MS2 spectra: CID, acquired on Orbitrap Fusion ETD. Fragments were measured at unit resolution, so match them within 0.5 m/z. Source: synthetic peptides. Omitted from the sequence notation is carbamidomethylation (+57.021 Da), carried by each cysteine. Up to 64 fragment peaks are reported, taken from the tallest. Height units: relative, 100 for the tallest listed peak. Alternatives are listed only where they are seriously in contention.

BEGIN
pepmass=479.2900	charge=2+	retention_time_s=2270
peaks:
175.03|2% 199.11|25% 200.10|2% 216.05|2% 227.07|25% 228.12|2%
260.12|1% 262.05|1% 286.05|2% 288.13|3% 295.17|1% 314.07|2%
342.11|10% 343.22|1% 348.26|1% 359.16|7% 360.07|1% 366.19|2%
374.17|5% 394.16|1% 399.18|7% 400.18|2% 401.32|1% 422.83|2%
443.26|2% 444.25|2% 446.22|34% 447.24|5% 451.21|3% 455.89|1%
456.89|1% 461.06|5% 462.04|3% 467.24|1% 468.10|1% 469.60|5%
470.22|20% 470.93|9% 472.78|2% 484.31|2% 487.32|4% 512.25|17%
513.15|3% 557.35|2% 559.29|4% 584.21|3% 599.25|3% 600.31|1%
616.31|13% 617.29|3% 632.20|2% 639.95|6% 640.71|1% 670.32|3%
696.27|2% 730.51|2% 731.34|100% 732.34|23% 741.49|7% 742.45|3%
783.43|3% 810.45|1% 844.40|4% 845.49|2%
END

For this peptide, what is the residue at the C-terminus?
R (arginine).

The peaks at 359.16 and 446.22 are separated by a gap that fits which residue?
Here the gap is 87.06, a match for serine (S) with its residue mass of 87.03.

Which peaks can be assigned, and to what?
y2 +LR = 288.13; y3 +A = 359.16; y4 +S = 446.22; y5 +I = 559.29; y6 +G = 616.31; y7 +D = 731.34; y7++ = 366.19; y8 +L = 844.40; y8++ = 422.83; b2 +IL = 227.07; b3 +D = 342.11; b4 +G = 399.18; b5 +I = 512.25; b7 +SA = 670.32; b8 +L = 783.43; a2 = 199.11; precursor-H2O++ = 470.22; y3 isotope = 360.07; b4 isotope = 400.18; y4 isotope = 447.24; b5 isotope = 513.15; y6 isotope = 617.29; y7 isotope = 732.34; y8 isotope = 845.49

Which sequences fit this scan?
ILDGISALR
Chance of being right: 99%
Next best: n/a

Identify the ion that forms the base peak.
m/z: 731.34 | Ion: y7 | Description: the last 7 residues (DGISALR), charge 1+

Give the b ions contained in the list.
b2, b3, b4, b5, b7 and b8.

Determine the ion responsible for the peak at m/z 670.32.
The peak at m/z 670.32 comes from b7, that is, the first 7 residues (ILDGISA), charge 1+.

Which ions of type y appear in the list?
y2, y3, y4, y5, y6, y7 and y8.